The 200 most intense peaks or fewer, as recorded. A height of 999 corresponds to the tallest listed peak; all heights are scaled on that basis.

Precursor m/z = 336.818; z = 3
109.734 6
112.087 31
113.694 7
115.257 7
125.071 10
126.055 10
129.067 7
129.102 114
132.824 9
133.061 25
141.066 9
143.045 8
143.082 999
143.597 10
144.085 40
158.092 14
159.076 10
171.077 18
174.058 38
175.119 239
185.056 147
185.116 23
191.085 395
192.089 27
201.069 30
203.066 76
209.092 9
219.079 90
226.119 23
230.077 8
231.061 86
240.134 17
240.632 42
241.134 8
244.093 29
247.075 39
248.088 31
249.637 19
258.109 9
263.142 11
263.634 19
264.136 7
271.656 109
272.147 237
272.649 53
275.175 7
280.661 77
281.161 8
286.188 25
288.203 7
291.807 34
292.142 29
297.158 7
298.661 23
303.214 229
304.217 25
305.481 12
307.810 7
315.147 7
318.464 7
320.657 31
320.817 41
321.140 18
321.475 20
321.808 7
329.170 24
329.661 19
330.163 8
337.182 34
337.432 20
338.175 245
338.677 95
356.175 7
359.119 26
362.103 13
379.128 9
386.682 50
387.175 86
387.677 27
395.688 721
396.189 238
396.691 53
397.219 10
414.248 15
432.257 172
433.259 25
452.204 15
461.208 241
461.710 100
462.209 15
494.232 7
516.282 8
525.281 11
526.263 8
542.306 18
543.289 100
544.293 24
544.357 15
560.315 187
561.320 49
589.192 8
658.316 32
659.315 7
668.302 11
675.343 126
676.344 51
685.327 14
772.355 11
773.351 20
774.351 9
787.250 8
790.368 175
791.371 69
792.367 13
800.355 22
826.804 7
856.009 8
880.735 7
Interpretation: SMDDQEKR, 0.99
Chemical formula: C38H65N13O17S
Backbone bonds with an ion: 7 of 7
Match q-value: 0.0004
Protein: Serine-protein kinase ATM (ATM, Q13315)
Protein positions: 1966-1973
Protein's organism: Homo sapiens
Neutral mass: 1007.432 Da
Order not fixed by the main ion series: none
Ions assigned: [(175.119, "y1"), (303.214, "y2"), (432.257, "y3"), (560.315, "y4"), (280.661, "y4++"), (675.343, "y5"), (790.368, "y6"), (395.688, "y6++"), (461.208, "y7++"), (307.810, "y7+++"), (219.079, "b2"), (158.092, "y1-NH3"), (286.188, "y2-NH3"), (143.597, "y2-NH3++"), (414.248, "y3-H2O"), (542.306, "y4-H2O"), (543.289, "y4-NH3"), (271.656, "y4-H2O++"), (272.147, "y4-NH3++"), (658.316, "y5-NH3"), (329.170, "y5-H2O++"), (329.661, "y5-NH3++"), (772.355, "y6-H2O"), (386.682, "y6-H2O++"), (387.175, "y6-NH3++"), (452.204, "y7-H2O++"), (201.069, "b2-H2O"), (191.085, "a2"), (203.066, "internal DD-CO"), (231.061, "internal DD"), (244.093, "internal DQ"), (247.075, "internal MD"), (258.109, "internal QE"), (359.119, "internal DDQ"), (362.103, "internal MDD"), (112.087, "imm. R-NH3"), (192.089, "a2 M+1"), (272.649, "y4-NH3++ M+1"), (281.161, "y4++ M+1"), (304.217, "y2 M+1"), (330.163, "y5-NH3++ M+1"), (387.677, "y6-NH3++ M+1"), (396.189, "y6++ M+1"), (396.691, "y6++ M+2"), (433.259, "y3 M+1"), (461.710, "y7++ M+1"), (462.209, "y7++ M+2"), (544.293, "y4-NH3 M+1"), (561.320, "y4 M+1"), (659.315, "y5-NH3 M+1"), (676.344, "y5 M+1"), (791.371, "y6 M+1"), (792.367, "y6 M+2")]

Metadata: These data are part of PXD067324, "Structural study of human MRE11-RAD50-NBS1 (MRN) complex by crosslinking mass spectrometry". The analysed material came from Homo sapiens. The sample: material: purified recombinant MRN complex with ATM and DNA; strain: Expi293F (expression host); treatment: BS3 crosslinking with 80 bp dsDNA, ATP and ATM; extract: in-gel trypsin digest. Digestion enzyme: trypsin. Analysis was carried out on Orbitrap Exploris 480. Fragments with a clear isotope pattern were recalculated as singly charged ions.